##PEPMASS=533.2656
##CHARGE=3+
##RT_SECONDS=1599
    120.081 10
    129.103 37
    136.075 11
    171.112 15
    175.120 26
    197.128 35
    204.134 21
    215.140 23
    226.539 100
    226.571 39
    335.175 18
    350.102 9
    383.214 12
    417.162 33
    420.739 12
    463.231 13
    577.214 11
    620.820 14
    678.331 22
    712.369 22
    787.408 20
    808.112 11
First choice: EIDGLDDKSELAHR (strong)
PTMs: none
Error: +0.4 ppm
Bonds covered: 6 of 13
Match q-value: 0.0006
Order not shown by the fragments: E1-I2, G4-D7, S9-L11, A12-H13
Fragment ions: 175.120 (y1), 383.214 (y3), 712.369 (y6), 420.739 (y7²⁺), 620.820 (y11²⁺), 678.331 (y12²⁺), 215.140 (a2)

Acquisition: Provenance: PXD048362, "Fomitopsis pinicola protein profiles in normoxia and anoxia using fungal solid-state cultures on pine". Sampled organism(s): Fomitopsis pinicola. For digestion, trypsin was used. MS used: Orbitrap Exploris 480.